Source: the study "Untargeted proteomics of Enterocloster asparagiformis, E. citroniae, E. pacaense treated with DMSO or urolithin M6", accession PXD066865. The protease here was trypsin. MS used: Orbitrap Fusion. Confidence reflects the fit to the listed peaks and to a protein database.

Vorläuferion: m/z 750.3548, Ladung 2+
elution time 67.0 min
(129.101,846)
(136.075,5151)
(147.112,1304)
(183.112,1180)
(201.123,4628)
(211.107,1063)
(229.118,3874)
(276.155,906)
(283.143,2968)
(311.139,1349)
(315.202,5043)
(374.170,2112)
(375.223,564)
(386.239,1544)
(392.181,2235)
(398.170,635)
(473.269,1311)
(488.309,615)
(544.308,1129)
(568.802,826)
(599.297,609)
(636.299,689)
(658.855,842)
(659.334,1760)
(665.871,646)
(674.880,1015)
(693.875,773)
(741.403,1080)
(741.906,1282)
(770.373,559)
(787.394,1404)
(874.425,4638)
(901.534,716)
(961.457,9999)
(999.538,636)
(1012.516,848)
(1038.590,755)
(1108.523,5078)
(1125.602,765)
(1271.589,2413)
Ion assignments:
mz,ion
147.112,y(1)
315.202,y(3)
386.239,y(4)
473.269,y(5)
544.308,y(6)
659.334,y(7)
787.394,y(8)
874.425,y(9)
961.457,y(10)
1108.523,y(11)
1271.589,y(12)
636.299,y(12)²⁺
229.118,b(2)
392.181,b(3)
129.101,y(1)-H2O
770.373,y(8)-NH3
211.107,b(2)-H2O
374.170,b(3)-H2O
201.123,a(2)
283.143,int. YF-CO
311.139,int. YF
398.170,int. YFS
136.075,Imm-Y
Rank 1: EVYFSSQDASAPAK 99%
PTMs: none
Chemical formula: C66H98N16O24
Calculated mass: 1498.6940 Da
Error: +0.7 ppm
Explained intensity: 81%
Bonds covered: 11 of 13
Source protein: 4-deoxy-L-threo-5-hexosulose-uronate ketol-isomerase (kduI, A0A3E2VIU1)
Neutral mass: 1498.695 Da
Probably co-isolated: IANYHTNVVLVEK, 2+, precursor 750.41. Ions: y(2) 276.155, y(3) 375.223, y(4) 488.309, y(8) 901.534, b(9) 1012.516, y(9) 1038.590, b(10) 1125.602